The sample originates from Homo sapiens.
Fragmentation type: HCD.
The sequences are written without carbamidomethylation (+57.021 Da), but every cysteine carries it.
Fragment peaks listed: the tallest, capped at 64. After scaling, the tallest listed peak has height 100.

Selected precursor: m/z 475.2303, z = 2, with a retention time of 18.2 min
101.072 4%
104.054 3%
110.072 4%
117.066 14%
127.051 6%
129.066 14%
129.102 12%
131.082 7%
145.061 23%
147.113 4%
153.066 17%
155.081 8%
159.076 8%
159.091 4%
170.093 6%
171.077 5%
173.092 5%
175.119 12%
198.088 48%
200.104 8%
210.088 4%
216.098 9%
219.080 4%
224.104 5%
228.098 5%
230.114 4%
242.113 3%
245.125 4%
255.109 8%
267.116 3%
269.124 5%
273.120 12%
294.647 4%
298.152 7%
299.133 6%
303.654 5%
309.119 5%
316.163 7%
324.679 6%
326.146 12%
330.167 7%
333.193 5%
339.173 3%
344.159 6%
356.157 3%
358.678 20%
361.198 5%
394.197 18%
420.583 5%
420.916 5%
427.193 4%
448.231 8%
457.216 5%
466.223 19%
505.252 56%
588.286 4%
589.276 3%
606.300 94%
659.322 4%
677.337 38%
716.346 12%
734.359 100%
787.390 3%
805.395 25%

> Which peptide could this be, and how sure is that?
GSAGATGSWR, probability 0.99

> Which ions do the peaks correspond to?
734.359 (y_7), 606.300 (y_5), 505.252 (y_4), 198.088 (b_3-H2O), 677.337 (y_6), 805.395 (y_8), 145.061 (b_2), 358.678 (y_7-H2O++), 466.223 (parent-H2O++), 394.197 (y_8-H2O++), 117.066 (a_2), 129.066 (internal AG), 273.120 (b_4), 175.119 (y_1), 326.146 (b_5-H2O), 716.346 (y_7-H2O), 216.098 (b_3), 200.104 (internal AGA), 448.231 (y_3), 255.109 (b_4-H2O), 159.076 (internal SA), 155.081 (internal AT-H2O), 330.167 (y_6-H2O++), 316.163 (a_5), 131.082 (internal SA-CO), 344.159 (b_5), 127.051 (b_2-H2O), 303.654 (y_5++), 361.198 (y_2), 173.092 (internal AT), 659.322 (y_6-H2O), 427.193 (b_6-H2O), 159.091 (imm W), 294.647 (y_5-H2O++), 230.114 (internal GAT), 245.125 (a_4), 101.072 (internal AG-CO), 588.286 (y_5-H2O), 787.390 (y_8-H2O), 339.173 (y_6++), 589.276 (y_5-NH3)

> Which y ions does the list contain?
y1, y2, y3, y4, y5, y6, y7 and y8.

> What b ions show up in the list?
b2, b3, b4 and b5.

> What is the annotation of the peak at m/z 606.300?
Assignment for m/z 606.300: y_5, i.e. the last 5 residues (TGSWR), charge 1+.

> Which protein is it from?
Breast cancer anti-estrogen resistance protein 1 (BCAR1, P56945), residues 482 to 491.